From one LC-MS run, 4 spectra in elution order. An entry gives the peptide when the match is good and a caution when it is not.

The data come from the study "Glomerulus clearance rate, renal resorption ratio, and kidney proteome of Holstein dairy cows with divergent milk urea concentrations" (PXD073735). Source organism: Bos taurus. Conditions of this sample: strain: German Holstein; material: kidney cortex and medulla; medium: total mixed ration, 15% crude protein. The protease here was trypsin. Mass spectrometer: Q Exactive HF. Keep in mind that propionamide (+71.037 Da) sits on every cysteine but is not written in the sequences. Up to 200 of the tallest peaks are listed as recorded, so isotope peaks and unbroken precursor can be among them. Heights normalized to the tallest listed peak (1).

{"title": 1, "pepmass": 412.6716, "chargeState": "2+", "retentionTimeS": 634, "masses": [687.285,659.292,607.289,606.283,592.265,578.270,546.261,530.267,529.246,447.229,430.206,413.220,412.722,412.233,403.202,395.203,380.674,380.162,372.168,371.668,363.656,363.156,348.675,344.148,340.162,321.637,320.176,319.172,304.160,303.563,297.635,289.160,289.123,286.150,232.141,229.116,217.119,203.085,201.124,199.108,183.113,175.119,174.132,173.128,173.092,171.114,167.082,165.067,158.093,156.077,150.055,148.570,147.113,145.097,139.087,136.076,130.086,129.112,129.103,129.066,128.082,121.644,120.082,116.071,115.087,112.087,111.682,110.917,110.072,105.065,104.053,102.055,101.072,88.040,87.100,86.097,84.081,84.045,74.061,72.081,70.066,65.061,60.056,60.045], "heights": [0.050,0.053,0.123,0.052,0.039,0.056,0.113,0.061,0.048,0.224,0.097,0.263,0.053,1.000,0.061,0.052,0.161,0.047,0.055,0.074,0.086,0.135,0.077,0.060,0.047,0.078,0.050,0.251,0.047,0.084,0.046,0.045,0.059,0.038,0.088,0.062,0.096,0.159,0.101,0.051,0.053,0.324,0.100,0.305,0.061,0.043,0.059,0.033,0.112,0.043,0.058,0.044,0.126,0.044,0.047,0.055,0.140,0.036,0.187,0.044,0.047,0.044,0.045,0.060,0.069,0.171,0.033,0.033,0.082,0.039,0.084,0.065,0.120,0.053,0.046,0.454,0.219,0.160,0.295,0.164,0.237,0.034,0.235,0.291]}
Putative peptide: unassigned

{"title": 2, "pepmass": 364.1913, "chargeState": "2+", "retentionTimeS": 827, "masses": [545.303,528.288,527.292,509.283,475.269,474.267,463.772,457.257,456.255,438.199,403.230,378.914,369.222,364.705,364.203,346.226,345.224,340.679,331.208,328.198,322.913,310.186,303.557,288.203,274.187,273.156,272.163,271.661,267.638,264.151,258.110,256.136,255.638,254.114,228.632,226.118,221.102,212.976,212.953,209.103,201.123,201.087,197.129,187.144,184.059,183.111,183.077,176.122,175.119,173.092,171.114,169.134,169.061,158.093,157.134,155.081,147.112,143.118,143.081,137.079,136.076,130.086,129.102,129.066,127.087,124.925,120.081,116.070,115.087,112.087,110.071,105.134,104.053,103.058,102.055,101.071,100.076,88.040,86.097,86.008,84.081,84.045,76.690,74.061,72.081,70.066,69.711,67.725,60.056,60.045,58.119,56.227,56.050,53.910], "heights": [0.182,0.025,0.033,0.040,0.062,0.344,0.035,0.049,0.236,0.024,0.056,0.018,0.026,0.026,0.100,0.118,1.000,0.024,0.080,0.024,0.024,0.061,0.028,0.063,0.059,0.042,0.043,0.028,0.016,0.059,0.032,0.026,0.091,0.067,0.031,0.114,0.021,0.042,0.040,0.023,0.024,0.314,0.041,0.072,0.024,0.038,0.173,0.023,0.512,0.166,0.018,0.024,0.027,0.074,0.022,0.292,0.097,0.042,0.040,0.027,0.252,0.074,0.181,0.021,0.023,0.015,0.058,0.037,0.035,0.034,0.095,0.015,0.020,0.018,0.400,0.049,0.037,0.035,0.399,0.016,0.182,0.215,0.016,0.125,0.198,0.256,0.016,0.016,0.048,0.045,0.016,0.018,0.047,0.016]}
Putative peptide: none found

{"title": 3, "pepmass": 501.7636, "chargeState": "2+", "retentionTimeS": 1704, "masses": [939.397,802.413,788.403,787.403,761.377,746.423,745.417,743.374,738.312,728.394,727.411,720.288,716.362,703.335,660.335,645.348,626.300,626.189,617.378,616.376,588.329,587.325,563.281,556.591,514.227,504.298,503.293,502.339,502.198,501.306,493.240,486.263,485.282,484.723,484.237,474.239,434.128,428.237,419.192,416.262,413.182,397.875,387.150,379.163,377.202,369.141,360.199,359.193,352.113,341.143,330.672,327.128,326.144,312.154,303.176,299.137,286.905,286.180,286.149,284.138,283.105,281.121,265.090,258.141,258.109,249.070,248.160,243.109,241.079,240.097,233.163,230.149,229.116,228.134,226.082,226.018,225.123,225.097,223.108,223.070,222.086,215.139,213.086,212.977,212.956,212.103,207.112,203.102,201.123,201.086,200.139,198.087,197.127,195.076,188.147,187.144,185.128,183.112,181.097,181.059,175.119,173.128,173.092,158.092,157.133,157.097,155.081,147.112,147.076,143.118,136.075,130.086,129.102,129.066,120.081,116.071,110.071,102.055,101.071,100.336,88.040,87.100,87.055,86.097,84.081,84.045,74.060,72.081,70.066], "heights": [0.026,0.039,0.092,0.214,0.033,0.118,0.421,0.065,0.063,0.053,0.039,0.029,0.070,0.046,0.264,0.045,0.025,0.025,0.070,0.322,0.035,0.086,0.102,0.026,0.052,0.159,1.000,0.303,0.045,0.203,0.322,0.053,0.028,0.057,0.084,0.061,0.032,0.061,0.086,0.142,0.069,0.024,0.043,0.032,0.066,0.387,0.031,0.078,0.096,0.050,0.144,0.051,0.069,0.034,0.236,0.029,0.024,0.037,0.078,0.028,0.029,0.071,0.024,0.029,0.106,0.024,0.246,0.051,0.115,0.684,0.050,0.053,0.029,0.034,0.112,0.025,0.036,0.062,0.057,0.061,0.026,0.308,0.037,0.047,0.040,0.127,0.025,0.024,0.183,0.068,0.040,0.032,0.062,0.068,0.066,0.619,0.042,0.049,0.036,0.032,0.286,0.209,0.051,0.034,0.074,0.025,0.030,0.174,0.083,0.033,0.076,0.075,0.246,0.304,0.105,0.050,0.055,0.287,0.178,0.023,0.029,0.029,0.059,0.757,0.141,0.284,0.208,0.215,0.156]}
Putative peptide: EQEISIQR [fair]
Peaks accounted for:
m/z 175.119: y1
m/z 303.176: y2
m/z 416.262: y3
m/z 616.376: y5
m/z 745.417: y6
m/z 258.109: b2
m/z 387.150: b3
m/z 158.092: y1-NH3
m/z 286.149: y2-NH3
m/z 485.282: y4-H2O
m/z 486.263: y4-NH3
m/z 727.411: y6-H2O
m/z 728.394: y6-NH3
m/z 428.237: y7-H2O^2
m/z 240.097: b2-H2O
m/z 241.079: b2-NH3
m/z 369.141: b3-H2O
m/z 102.055: a1
m/z 84.045: immonium E-H2O
m/z 86.097: immonium L/I
m/z 101.071: immonium Q
m/z 87.100: immonium L/I 13C
m/z 617.378: y5 13C
m/z 746.423: y6 13C
Probable co-eluting peptide: TLAEINANR (2+, m/z 501.27): b2 215.139, y3 360.199, y4 474.239, y5 587.325, y6 716.362, y7 787.403

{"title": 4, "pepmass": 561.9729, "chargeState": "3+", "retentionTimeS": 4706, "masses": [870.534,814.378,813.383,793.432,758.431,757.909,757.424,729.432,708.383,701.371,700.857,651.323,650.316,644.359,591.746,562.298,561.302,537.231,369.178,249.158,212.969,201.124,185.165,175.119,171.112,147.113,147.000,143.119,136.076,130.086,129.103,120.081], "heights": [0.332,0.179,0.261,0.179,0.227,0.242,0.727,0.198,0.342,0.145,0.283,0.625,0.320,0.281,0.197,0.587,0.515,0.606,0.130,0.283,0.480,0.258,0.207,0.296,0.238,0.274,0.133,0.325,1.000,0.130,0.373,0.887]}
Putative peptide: none found